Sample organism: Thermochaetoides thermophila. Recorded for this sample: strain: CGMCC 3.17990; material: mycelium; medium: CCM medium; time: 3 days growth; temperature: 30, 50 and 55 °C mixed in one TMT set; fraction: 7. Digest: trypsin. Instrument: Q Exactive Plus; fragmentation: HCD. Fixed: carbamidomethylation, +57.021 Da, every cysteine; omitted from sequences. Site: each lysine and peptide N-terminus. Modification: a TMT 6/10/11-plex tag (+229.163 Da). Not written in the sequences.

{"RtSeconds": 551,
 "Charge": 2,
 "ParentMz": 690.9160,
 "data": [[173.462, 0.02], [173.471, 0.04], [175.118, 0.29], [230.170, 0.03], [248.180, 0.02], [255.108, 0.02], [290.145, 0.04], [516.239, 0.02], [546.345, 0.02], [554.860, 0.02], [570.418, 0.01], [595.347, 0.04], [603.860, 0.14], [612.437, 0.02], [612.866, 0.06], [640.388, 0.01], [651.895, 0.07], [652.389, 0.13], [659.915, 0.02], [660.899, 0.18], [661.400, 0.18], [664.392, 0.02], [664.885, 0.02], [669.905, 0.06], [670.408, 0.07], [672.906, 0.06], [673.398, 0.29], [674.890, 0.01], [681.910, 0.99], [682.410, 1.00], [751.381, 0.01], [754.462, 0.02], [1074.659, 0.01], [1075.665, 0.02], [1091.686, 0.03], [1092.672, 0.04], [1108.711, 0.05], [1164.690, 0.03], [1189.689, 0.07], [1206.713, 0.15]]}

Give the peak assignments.
y1 175.118; whole tag 230.170; y2 290.145; y4 516.239; b7^2+ 546.345; b8-NH3^2+ 595.347; b8^2+ 603.860; b3 612.437; prec-H2O^2+ 681.910; prec-H2O^2+ iso1 682.410; y6-H2O 751.381; b7-NH3 1074.659; b7-NH3 iso1 1075.665; b7 1091.686; b8-NH3 1189.689; b8 1206.713

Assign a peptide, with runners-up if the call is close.
LLRPRPEDR
Estimated confidence: 90%

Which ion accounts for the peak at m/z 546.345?
The peak at m/z 546.345 is assigned to b7^2+, which represents the first 7 residues (LLRPRPE), charge 2+.

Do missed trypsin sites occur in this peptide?
No, none.

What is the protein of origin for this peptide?
calcium/calmodulin-dependent protein kinase (CTHT_0057770, G0SCM6, Chaetomium thermophilum), residues 258 to 266.

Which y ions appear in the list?
y1, y2 and y4.